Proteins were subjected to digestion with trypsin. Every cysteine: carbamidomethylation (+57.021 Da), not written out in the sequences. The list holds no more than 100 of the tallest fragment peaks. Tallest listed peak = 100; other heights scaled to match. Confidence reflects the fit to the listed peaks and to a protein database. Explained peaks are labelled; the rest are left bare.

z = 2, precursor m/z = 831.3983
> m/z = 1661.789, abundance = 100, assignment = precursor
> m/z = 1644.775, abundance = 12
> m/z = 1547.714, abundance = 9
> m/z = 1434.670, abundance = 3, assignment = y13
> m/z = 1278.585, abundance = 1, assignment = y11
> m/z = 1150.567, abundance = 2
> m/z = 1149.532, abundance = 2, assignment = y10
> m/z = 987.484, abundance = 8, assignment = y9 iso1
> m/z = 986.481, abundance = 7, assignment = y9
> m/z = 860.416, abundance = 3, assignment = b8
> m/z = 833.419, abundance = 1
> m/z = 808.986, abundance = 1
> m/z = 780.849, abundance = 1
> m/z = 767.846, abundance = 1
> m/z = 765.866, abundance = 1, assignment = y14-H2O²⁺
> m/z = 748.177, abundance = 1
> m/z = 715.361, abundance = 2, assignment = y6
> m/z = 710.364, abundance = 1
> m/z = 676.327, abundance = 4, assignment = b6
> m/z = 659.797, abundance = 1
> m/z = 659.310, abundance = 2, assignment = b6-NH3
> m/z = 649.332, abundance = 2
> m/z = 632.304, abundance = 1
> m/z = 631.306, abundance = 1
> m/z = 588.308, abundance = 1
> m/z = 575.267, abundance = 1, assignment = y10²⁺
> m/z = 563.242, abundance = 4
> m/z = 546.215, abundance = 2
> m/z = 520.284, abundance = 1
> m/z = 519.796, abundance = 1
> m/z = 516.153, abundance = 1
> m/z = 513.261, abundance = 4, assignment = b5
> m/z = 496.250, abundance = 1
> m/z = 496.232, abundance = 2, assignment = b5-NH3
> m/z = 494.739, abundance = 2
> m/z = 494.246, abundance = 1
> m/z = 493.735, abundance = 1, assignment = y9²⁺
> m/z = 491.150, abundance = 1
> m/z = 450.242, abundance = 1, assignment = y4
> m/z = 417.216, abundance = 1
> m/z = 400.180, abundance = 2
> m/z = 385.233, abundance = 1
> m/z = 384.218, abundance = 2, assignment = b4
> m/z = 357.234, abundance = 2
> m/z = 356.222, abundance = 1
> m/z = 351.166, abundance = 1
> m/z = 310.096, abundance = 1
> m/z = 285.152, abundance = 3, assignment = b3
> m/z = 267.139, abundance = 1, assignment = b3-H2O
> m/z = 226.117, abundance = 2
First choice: INGVEYPSSQHGFAR, 0.99
Theoretical neutral mass: 1660.7958 Da | Precursor error: -8.3 ppm | Measured neutral mass: 1660.782 Da | Order taken from the database: I1-N2, P7-S8, Q10-H11, G12-R15